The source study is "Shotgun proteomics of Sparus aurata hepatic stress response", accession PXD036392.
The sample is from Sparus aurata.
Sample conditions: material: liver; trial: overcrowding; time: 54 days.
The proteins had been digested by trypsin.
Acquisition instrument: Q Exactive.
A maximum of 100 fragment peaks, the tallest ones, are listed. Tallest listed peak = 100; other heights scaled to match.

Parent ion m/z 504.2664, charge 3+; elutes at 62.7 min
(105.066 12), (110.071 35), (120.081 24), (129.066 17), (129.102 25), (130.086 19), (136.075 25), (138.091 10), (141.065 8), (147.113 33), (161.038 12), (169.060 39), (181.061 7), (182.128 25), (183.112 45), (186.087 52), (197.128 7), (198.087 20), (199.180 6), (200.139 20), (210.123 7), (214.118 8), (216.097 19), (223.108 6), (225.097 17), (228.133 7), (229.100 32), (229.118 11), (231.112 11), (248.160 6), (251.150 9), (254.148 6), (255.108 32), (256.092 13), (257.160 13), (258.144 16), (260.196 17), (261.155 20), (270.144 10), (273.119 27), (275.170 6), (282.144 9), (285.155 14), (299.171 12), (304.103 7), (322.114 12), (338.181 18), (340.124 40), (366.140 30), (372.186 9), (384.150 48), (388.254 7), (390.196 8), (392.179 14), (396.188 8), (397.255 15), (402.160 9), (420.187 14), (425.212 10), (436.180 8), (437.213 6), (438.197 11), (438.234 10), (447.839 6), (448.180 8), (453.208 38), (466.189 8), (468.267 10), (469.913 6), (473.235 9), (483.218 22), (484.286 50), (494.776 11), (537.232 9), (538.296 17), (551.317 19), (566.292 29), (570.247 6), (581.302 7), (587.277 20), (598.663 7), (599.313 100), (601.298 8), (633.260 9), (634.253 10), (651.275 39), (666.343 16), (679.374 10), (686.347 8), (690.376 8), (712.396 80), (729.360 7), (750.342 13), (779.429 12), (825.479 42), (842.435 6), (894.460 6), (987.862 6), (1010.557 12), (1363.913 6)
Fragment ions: 147.113 -> y1 +K, 260.196 -> y2 +I, 397.255 -> y3 +H, 484.286 -> y4 +S, 599.313 -> y5 +D, 712.396 -> y6 +I, 825.479 -> y7 +L, 1010.557 -> y9 +GQ, 402.160 -> b4, 129.102 -> y1-H2O, 130.086 -> y1-NH3, 581.302 -> y5-H2O, 468.267 -> y8-H2O^2+, 169.060 -> b2-H2O, 256.092 -> b3-H2O, 384.150 -> b4-H2O, 483.218 -> b5-H2O, 894.460 -> b9-H2O, 255.108 -> GSQ-H2O internal, 273.119 -> GSQ internal, 285.155 -> QVG internal, 299.171 -> GQL internal, 322.114 -> DSH-H2O internal, 338.181 -> SHI internal, 340.124 -> DSH internal, 372.186 -> GSQV internal, 453.208 -> IDSH internal, 110.071 -> imm H
Proposed peptides:
  EGSQVGQLIDSHIK, very high, 99%
Mods: none
Monoisotopic mass: 1509.7787 Da
Precursor error: -0.9 ppm
Intensity explained: 45%
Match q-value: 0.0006
Source protein: UMP-CMP kinase (CMPK1, A0A671WXY1)
Location: 68-81
Species: Sparus aurata
Measured neutral mass: 1509.777 Da
Likely also present: QVLDYLQK (2+), giving 228.133 -> b2, 275.170 -> y2, 388.254 -> y3, 551.317 -> y4, 666.343 -> y5, 779.429 -> y6